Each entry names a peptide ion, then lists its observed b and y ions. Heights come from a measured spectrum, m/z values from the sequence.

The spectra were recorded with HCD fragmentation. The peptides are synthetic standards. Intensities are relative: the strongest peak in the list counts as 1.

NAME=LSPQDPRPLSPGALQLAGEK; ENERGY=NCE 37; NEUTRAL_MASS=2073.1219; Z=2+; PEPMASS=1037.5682
mass/charge | height | annotation
----- | ----- | -----
147.113 | 0.395 | y1
201.123 | 0.059 | b2
276.155 | 0.121 | y2
298.176 | 0.033 | b3
333.177 | 0.626 | y3
404.214 | 0.662 | y4
492.280 | 0.025 | y10 2+
517.298 | 0.356 | y5
541.262 | 0.026 | b5
645.357 | 0.113 | y6
658.852 | 0.117 | b13 2+
715.394 | 0.037 | b14 2+
758.441 | 0.130 | y7
767.441 | 1.000 | y15 2+
779.423 | 0.037 | b15 2+
794.416 | 0.085 | b7
871.483 | 0.030 | b17 2+
891.468 | 0.081 | b8
937.510 | 0.082 | y18 2+
983.552 | 0.162 | y10
1004.552 | 0.064 | b9
1070.584 | 0.062 | y11
1091.584 | 0.094 | b10
1245.659 | 0.039 | b12
1280.721 | 0.154 | y13
1316.696 | 0.122 | b13
1429.780 | 0.146 | b14
1533.875 | 0.192 | y15
1557.838 | 0.081 | b15

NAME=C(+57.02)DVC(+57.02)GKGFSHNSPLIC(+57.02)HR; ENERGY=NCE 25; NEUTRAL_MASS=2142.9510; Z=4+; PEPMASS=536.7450
mass/charge | height | annotation
----- | ----- | -----
175.119 | 0.158 | y1
236.608 | 0.070 | y3 2+
276.065 | 0.356 | b2
293.150 | 0.198 | y4 2+
312.178 | 0.101 | y2
375.133 | 0.240 | b3
383.492 | 0.062 | b10 3+
398.218 | 0.750 | y6 2+
421.506 | 0.411 | b11 3+
450.517 | 1.000 | b12 3+
472.209 | 0.823 | y3
482.868 | 0.224 | b13 3+
498.756 | 0.222 | y8 2+
535.164 | 0.073 | b4
567.285 | 0.076 | y9 2+
574.734 | 0.194 | b10 2+
585.293 | 0.778 | y4
590.616 | 0.489 | y15 3+
610.801 | 0.096 | y10 2+
623.638 | 0.608 | y16 3+
631.756 | 0.199 | b11 2+
661.981 | 0.342 | y17 3+
675.272 | 0.612 | b12 2+
684.336 | 0.072 | y11 2+
698.377 | 0.211 | y5
712.846 | 0.267 | y12 2+
780.340 | 0.524 | b14 2+
795.429 | 0.847 | y6
882.461 | 0.260 | y7

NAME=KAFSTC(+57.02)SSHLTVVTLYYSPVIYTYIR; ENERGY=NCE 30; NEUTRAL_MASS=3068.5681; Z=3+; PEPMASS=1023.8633
mass/charge | height | annotation
----- | ----- | -----
175.119 | 0.199 | y1
200.139 | 0.046 | b2
347.208 | 0.034 | b3
503.724 | 0.272 | b9 2+
512.795 | 0.058 | y8 2+
552.314 | 0.063 | y4
556.311 | 0.039 | y9 2+
560.266 | 0.204 | b10 2+
610.790 | 0.634 | b11 2+
660.324 | 0.630 | b12 2+
709.858 | 0.386 | b13 2+
715.377 | 0.144 | y5
760.382 | 0.481 | b14 2+
816.924 | 0.285 | b15 2+
828.461 | 0.186 | y6
898.456 | 0.258 | b16 2+
927.530 | 0.054 | y7
1006.441 | 0.286 | b9
1111.615 | 1.000 | y9
1119.525 | 0.064 | b10
1274.678 | 0.988 | y10
1319.641 | 0.059 | b12
1437.741 | 0.765 | y11
1550.825 | 0.159 | y12
1651.873 | 0.224 | y13

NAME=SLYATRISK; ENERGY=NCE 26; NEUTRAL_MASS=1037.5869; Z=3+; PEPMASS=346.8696
mass/charge | height | annotation
----- | ----- | -----
147.113 | 0.326 | y1
201.123 | 0.160 | b2
234.145 | 0.165 | y2
302.692 | 0.066 | y5 2+
338.211 | 0.290 | y6 2+
347.229 | 0.352 | y3
419.743 | 1.000 | y7 2+
476.285 | 0.139 | y8 2+
503.330 | 0.050 | y4
604.378 | 0.469 | y5
675.415 | 0.618 | y6
692.373 | 0.117 | b6
838.478 | 0.048 | y7

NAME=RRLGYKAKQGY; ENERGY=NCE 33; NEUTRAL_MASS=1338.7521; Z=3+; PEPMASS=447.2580
mass/charge | height | annotation
----- | ----- | -----
157.108 | 0.062 | b2 2+
182.081 | 0.631 | y1
239.103 | 0.429 | y2
242.161 | 0.052 | b4 2+
323.693 | 0.045 | b5 2+
367.161 | 0.051 | y3
387.740 | 0.272 | b6 2+
423.259 | 0.184 | b7 2+
487.306 | 1.000 | b8 2+
551.336 | 0.398 | b9 2+
579.846 | 0.172 | b10 2+
646.378 | 0.086 | b5
845.510 | 0.064 | b7

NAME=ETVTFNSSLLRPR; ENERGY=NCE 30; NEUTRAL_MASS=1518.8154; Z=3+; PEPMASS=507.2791
mass/charge | height | annotation
----- | ----- | -----
175.119 | 0.040 | y1
231.098 | 0.038 | b2
272.172 | 0.028 | y2
371.240 | 0.009 | y6 2+
414.756 | 0.083 | y7 2+
428.273 | 0.009 | y3
471.778 | 0.448 | y8 2+
545.312 | 0.625 | y9 2+
595.836 | 1.000 | y10 2+
645.370 | 0.329 | y11 2+
695.894 | 0.043 | y12 2+
942.548 | 0.010 | y8

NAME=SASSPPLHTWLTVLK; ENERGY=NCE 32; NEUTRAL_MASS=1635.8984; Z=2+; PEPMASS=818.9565
mass/charge | height | annotation
----- | ----- | -----
147.113 | 0.201 | y1
159.076 | 0.174 | b2
246.108 | 0.079 | b3
260.197 | 0.212 | y2
333.140 | 0.028 | b4
359.265 | 0.069 | y3
460.313 | 0.078 | y4
499.295 | 0.014 | y8 2+
573.397 | 0.015 | y5
604.364 | 0.130 | y10 2+
639.828 | 0.015 | b12 2+
640.330 | 0.039 | b7
652.890 | 1.000 | y11 2+
696.406 | 0.090 | y12 2+
739.922 | 0.047 | y13 2+
759.476 | 0.043 | y6
775.440 | 0.009 | y14 2+
777.389 | 0.046 | b8
860.524 | 0.076 | y7
878.437 | 0.038 | b9
997.583 | 0.117 | y8
1064.516 | 0.017 | b10
1110.667 | 0.046 | y9
1177.600 | 0.032 | b11
1207.720 | 0.241 | y10
1278.648 | 0.053 | b12
1304.772 | 0.267 | y11
1377.716 | 0.047 | b13
1391.805 | 0.011 | y12
1478.837 | 0.012 | y13
1490.800 | 0.012 | b14

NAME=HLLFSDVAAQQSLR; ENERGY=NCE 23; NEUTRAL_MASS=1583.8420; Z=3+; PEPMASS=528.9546
mass/charge | height | annotation
----- | ----- | -----
175.119 | 0.077 | y1
251.150 | 0.043 | b2
252.150 | 0.039 | y4 2+
256.155 | 0.009 | b4 2+
288.203 | 0.057 | y2
299.671 | 0.008 | b5 2+
316.180 | 0.150 | y5 2+
351.698 | 0.251 | y6 2+
357.184 | 0.042 | b6 2+
364.234 | 0.035 | b3
375.235 | 0.299 | y3
387.217 | 0.275 | y7 2+
406.719 | 0.423 | b7 2+
436.751 | 0.069 | y8 2+
442.237 | 0.675 | b8 2+
477.756 | 0.275 | b9 2+
503.294 | 0.589 | y4
511.303 | 0.059 | b4
541.785 | 0.022 | b10 2+
598.335 | 0.035 | b5
605.814 | 0.045 | b11 2+
631.352 | 0.763 | y5
649.330 | 0.047 | b12 2+
667.857 | 0.007 | y12 2+
702.389 | 0.829 | y6
713.362 | 1.000 | b6
773.426 | 0.522 | y7
812.430 | 0.722 | b7
872.495 | 0.017 | y8
883.467 | 0.473 | b8
954.504 | 0.130 | b9
987.522 | 0.008 | y9
1082.563 | 0.027 | b10

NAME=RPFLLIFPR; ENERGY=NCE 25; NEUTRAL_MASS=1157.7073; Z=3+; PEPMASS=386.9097
mass/charge | height | annotation
----- | ----- | -----
136.589 | 0.004 | y2 2+
175.119 | 0.130 | y1
210.124 | 0.042 | y3 2+
254.161 | 0.099 | b2
257.660 | 0.006 | b4 2+
266.666 | 0.037 | y4 2+
272.172 | 0.389 | y2
314.202 | 0.037 | b5 2+
323.208 | 0.005 | y5 2+
370.745 | 0.005 | b6 2+
401.230 | 0.411 | b3
419.240 | 0.895 | y3
514.314 | 0.983 | b4
532.324 | 1.000 | y4
627.398 | 0.830 | b5
645.408 | 0.288 | y5
740.482 | 0.145 | b6
758.492 | 0.006 | y6

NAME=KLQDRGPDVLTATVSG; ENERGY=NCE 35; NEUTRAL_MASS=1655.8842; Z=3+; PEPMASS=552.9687
mass/charge | height | annotation
----- | ----- | -----
163.071 | 1.000 | y2
242.186 | 0.028 | b2
243.140 | 0.008 | b4 2+
262.140 | 0.038 | y3
434.225 | 0.004 | y5
455.741 | 0.184 | b8 2+
485.272 | 0.023 | b4
505.275 | 0.240 | b9 2+
561.817 | 0.360 | b10 2+
612.341 | 0.317 | b11 2+
641.373 | 0.024 | b5
647.859 | 0.293 | b12 2+
648.356 | 0.192 | y7
698.383 | 0.202 | b13 2+
698.394 | 0.202 | b6
747.917 | 0.020 | b14 2+
910.474 | 0.058 | b8
1009.543 | 0.056 | b9
1122.627 | 0.047 | b10
1223.674 | 0.011 | b11

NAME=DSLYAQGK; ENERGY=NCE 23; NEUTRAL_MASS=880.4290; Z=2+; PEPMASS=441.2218
mass/charge | height | annotation
----- | ----- | -----
147.113 | 0.017 | y1
203.066 | 0.205 | b2
204.134 | 0.069 | y2
283.650 | 0.023 | y5 2+
316.150 | 0.108 | b3
332.193 | 0.062 | y3
340.192 | 0.150 | y6 2+
383.708 | 0.021 | y7 2+
403.230 | 0.390 | y4
479.214 | 0.029 | b4
550.251 | 0.012 | b5
566.293 | 1.000 | y5
678.309 | 0.007 | b6
679.377 | 0.397 | y6
766.409 | 0.011 | y7

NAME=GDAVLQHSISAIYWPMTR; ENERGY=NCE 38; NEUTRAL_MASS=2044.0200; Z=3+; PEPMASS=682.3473
mass/charge | height | annotation
----- | ----- | -----
173.056 | 0.025 | b2
175.119 | 0.393 | y1
244.093 | 0.210 | b3
252.634 | 0.077 | y4 2+
343.161 | 0.036 | b4
407.207 | 0.093 | y3
456.245 | 0.072 | b5
504.260 | 1.000 | y4
690.339 | 0.453 | y5
721.363 | 0.085 | b7
808.395 | 0.118 | b8
853.403 | 0.414 | y6
966.487 | 0.112 | y7
1037.524 | 0.032 | y8
1079.548 | 0.104 | b11
1124.556 | 0.082 | y9
1324.672 | 0.028 | y11